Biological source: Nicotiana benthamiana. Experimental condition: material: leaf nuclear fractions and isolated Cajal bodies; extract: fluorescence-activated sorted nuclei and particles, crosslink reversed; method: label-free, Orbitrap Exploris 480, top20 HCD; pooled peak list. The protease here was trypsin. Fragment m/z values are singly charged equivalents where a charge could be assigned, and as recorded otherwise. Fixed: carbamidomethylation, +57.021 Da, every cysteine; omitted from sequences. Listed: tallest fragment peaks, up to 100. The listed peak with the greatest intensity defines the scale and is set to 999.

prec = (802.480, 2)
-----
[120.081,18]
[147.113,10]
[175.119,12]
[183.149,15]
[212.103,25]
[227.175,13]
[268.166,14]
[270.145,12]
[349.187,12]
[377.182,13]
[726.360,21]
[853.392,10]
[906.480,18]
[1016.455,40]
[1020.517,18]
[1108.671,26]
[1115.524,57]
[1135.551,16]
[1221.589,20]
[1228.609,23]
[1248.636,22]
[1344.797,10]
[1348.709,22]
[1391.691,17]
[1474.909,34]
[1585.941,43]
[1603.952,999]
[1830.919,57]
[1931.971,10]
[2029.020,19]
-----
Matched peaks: y1+ +R = 175.119, y10+ = 1108.671, y13+ +LPR = 1474.909, y12-NH3+ = 1344.797, p+ = 1603.952
What it could be:
* ELPRPPIASLELIR: 0.60